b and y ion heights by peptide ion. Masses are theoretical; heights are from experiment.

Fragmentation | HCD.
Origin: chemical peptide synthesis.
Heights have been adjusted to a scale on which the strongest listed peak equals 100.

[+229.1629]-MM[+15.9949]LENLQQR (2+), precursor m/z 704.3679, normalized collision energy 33
175.119; 100 = y1
303.178; 16 = y2
361.211; 87 = b1
431.236; 14 = y3
508.246; 20 = b2
544.320; 12 = y4
621.330; 14 = b3
658.363; 61 = y5
750.373; 17 = b4
787.406; 19 = y6
864.416; 30 = b5
900.490; 19 = y7
977.500; 12 = b6
1047.525; 8 = y8
1105.558; 7 = b7
1233.617; 4 = b8

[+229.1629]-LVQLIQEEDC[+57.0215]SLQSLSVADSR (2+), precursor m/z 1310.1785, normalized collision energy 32
175.119; 8 = y1
262.151; 100 = y2
343.254; 37 = b1
377.178; 8 = y3
442.323; 39 = b2
448.215; 15 = y4
547.283; 7 = y5
570.381; 45 = b3
634.315; 21 = y6
683.465; 49 = b4
747.400; 7 = y7
796.549; 49 = b5
834.432; 16 = y8
924.608; 21 = b6
962.490; 9 = y9
1053.651; 13 = b7
1075.574; 4 = y10
1162.606; 5 = y11
1182.693; 8 = b8
1297.720; 16 = b9
1322.637; 19 = y12
1437.664; 6 = y13
1457.751; 3 = b10
1544.783; 2 = b11
1566.706; 5 = y14
1785.925; 2 = b13
1823.808; 3 = y16

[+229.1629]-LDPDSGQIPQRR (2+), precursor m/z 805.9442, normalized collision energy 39
175.119; 42 = y1
331.220; 2 = y2
343.254; 15 = b1
458.281; 100 = b2
459.279; 11 = y3
471.267; 33 = y8(2+)
528.781; 1 = y9(2+)
556.331; 6 = y4
577.307; 63 = y10(2+)
670.361; 20 = b4
718.888; 4 = b11(2+)
757.393; 2 = b5
814.414; 2 = b6
941.528; 11 = y8
942.473; 11 = b7
1055.557; 6 = b8
1056.554; 2 = y9
1153.607; 13 = y10
1436.770; 2 = b11

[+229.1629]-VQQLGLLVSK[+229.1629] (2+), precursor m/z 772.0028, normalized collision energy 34
329.239; 100 = b1
376.276; 42 = y1
457.297; 60 = b2
463.308; 92 = y2
562.376; 55 = y3
585.356; 60 = b3
607.887; 2 = y9(2+)
675.460; 44 = y4
698.440; 53 = b4
755.461; 29 = b5
788.544; 13 = y5
845.566; 56 = y6
868.545; 29 = b6
958.650; 21 = y7
981.629; 24 = b7
1080.698; 18 = b8
1086.708; 11 = y8
1167.730; 5 = b9
1214.767; 16 = y9

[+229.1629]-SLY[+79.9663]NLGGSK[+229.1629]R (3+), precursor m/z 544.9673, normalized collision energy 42
175.119; 88 = y1
266.692; 12 = y2(2+)
310.208; 14 = y3(2+)
317.202; 47 = b1
338.719; 29 = y4(2+)
367.230; 66 = y5(2+)
423.772; 28 = y6(2+)
430.286; 100 = b2
480.793; 15 = y7(2+)
602.308; 10 = y8(2+)
658.850; 25 = y9(2+)
673.316; 50 = b3
676.430; 14 = y4
729.892; 48 = b9(2+)
733.452; 36 = y5
787.359; 88 = b4
846.536; 6 = y6
900.443; 10 = b5
957.464; 7 = b6
960.579; 7 = y7
1014.486; 6 = b7

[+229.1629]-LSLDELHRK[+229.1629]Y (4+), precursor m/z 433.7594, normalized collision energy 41
182.081; 2 = y1
278.171; 3 = y4(3+)
343.254; 60 = b1
348.224; 6 = y3(2+)
416.753; 29 = y4(2+)
430.286; 100 = b2
473.295; 19 = y5(2+)
537.817; 19 = y6(2+)
539.339; 21 = y2
543.370; 11 = b3
595.330; 21 = y7(2+)
651.872; 1 = y8(2+)
658.397; 29 = b4
695.440; 2 = y3
787.440; 7 = b5

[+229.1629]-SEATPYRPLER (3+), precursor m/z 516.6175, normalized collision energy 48
175.119; 100 = y1
257.653; 3 = y4(2+)
304.162; 9 = y2
317.202; 23 = b1
335.703; 2 = y5(2+)
417.235; 15 = y6(2+)
446.245; 98 = b2
465.761; 9 = y7(2+)
514.298; 61 = y4
516.285; 6 = y8(2+)
517.282; 68 = b3
517.777; 3 = b7(2+)
551.804; 5 = y9(2+)
616.325; 2 = y10(2+)
618.330; 33 = b4
687.367; 2 = b10(2+)
878.446; 2 = b6
930.516; 2 = y7

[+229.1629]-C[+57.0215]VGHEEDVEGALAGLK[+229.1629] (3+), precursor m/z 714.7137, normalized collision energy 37
342.178; 14 = b4(2+)
376.276; 24 = y1
390.201; 3 = b1
406.700; 18 = b5(2+)
471.221; 18 = b6(2+)
489.269; 4 = b2
489.360; 7 = y2
528.734; 100 = b7(2+)
546.291; 10 = b3
546.381; 36 = y3
578.269; 16 = b8(2+)
617.418; 34 = y4
642.790; 13 = b9(2+)
671.301; 36 = b10(2+)
683.350; 9 = b4
706.819; 8 = b11(2+)
730.502; 13 = y5
801.540; 4 = y6
812.392; 4 = b5
858.561; 11 = y7
941.435; 2 = b6
987.604; 6 = y8
1056.462; 6 = b7
1086.672; 1 = y9

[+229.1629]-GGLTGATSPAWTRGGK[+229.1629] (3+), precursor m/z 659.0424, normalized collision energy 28
376.276; 25 = y1
457.297; 50 = b3
490.319; 50 = y3
551.322; 25 = y8(2+)
645.362; 100 = y10(2+)
709.391; 50 = y12(2+)
759.915; 50 = y13(2+)
874.483; 50 = b8

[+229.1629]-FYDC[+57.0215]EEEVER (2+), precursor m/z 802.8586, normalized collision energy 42
175.119; 100 = y1
304.162; 11 = y2
377.239; 38 = b1
403.230; 26 = y3
532.273; 17 = y4
540.302; 15 = b2
655.329; 44 = b3
661.315; 12 = y5
790.358; 3 = y6
815.360; 12 = b4
944.402; 16 = b5
950.388; 22 = y7
1065.415; 4 = y8
1073.445; 11 = b6
1202.487; 5 = b7
1228.479; 4 = y9

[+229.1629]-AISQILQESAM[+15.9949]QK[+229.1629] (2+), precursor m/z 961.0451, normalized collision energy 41
301.207; 100 = b1
376.276; 35 = y1
414.291; 50 = b2
501.323; 41 = b3
504.334; 21 = y2
629.382; 90 = b4
651.370; 2 = y3
742.466; 52 = b5
809.439; 2 = y5
855.550; 29 = b6
983.609; 16 = b7
1112.651; 10 = b8
1199.683; 5 = b9
1270.720; 2 = b10